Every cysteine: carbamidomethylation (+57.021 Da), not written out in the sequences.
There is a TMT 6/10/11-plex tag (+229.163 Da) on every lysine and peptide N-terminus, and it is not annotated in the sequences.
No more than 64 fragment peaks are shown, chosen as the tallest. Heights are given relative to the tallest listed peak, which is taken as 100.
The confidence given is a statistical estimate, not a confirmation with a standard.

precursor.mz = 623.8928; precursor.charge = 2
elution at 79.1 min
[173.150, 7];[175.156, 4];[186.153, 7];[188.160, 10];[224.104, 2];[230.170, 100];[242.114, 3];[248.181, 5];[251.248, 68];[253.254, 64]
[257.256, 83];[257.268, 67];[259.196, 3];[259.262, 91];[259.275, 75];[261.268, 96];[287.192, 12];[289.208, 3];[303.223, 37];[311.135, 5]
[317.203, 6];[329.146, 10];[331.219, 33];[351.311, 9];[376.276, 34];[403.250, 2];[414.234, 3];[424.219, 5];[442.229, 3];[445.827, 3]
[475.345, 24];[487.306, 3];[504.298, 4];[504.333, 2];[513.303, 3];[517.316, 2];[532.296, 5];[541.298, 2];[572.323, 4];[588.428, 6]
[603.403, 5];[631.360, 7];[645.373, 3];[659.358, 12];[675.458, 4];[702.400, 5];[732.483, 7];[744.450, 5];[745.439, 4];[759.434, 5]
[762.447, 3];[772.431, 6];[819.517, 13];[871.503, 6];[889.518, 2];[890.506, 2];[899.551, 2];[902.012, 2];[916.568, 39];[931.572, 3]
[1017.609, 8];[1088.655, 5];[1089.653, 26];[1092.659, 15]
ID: TPSGSIVK (very high)
PTMs: only the fixed ones; Mass error: +1.0 ppm; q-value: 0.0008; Observed mass: 1245.771 Da
Matched peaks:
[173.150, 7] = ?;[175.156, 4] = ?;[186.153, 7] = ?;[188.160, 10] = ?;[224.104, 2] = int PSG-H2O;[230.170, 100] = intact tag;[242.114, 3] = int PSG;[248.181, 5] = ?;[251.248, 68] = ?;[253.254, 64] = ?
[257.256, 83] = ?;[257.268, 67] = ?;[259.196, 3] = ?;[259.262, 91] = ?;[259.275, 75] = ?;[261.268, 96] = ?;[287.192, 12] = ?;[289.208, 3] = ?;[303.223, 37] = a1;[311.135, 5] = ?
[317.203, 6] = ?;[329.146, 10] = int PSGS;[331.219, 33] = b1;[351.311, 9] = ?;[376.276, 34] = y1;[403.250, 2] = ?;[414.234, 3] = ?;[424.219, 5] = ?;[442.229, 3] = int PSGSI;[445.827, 3] = ?
[475.345, 24] = y2;[487.306, 3] = a3;[504.298, 4] = ?;[504.333, 2] = ?;[513.303, 3] = ?;[517.316, 2] = ?;[532.296, 5] = ?;[541.298, 2] = int PSGSIV;[572.323, 4] = b4;[588.428, 6] = y3
[603.403, 5] = ?;[631.360, 7] = a5;[645.373, 3] = ?;[659.358, 12] = b5;[675.458, 4] = y4;[702.400, 5] = ?;[732.483, 7] = y5;[744.450, 5] = ?;[745.439, 4] = ?;[759.434, 5] = ?
[762.447, 3] = ?;[772.431, 6] = ?;[819.517, 13] = y6;[871.503, 6] = b7;[889.518, 2] = ?;[890.506, 2] = ?;[899.551, 2] = ?;[902.012, 2] = ?;[916.568, 39] = y7;[931.572, 3] = ?
[1017.609, 8] = ?;[1088.655, 5] = ?;[1089.653, 26] = ?;[1092.659, 15] = ?

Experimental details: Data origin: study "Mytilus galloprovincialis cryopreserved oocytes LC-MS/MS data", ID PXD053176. Species of origin: Mytilus galloprovincialis. The sample: material: oocytes; multiplexed conditions: seawater control, DMSO 1.5 M, ethylene glycol 1.5 M, each cryoprotectant with flash freezing or monitored slow freezing; fraction: 6. The protein sample was treated with trypsin for digestion. Analysis was carried out on LTQ Orbitrap Elite.